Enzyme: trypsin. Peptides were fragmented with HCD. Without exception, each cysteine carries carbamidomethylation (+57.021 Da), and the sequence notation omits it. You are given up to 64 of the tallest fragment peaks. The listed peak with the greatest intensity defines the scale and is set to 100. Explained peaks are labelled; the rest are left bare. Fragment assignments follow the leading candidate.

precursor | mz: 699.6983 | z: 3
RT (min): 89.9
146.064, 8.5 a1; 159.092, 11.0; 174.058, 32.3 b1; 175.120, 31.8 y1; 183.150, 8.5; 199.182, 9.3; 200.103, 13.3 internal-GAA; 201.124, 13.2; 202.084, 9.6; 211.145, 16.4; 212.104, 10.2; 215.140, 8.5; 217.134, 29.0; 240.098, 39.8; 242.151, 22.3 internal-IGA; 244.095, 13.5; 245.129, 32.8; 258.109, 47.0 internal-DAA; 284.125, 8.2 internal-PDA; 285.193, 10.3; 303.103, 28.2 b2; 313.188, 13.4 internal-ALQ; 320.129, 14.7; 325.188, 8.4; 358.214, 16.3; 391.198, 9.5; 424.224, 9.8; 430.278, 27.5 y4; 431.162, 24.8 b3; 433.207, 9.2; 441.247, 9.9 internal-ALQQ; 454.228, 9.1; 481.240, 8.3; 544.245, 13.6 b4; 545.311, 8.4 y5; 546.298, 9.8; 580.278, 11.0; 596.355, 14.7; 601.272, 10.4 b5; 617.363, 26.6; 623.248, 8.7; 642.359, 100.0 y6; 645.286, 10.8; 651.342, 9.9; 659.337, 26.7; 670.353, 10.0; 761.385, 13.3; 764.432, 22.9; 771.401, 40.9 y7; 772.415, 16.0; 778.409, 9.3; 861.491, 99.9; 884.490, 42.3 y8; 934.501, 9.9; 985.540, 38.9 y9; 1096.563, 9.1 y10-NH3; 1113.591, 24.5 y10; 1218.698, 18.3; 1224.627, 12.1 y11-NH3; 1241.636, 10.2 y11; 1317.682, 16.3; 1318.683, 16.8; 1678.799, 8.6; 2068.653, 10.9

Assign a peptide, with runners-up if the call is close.
(+42.01)-MEQIGAALQQTLEPDAAIR, probability 0.99
Further peaks fit a co-eluting peptide: GMAMNLDVDNVGVVVFGNDK, 3+, precursor 698.67. Ions: y4 433.207, y5 580.278, y7 778.409, y9 934.501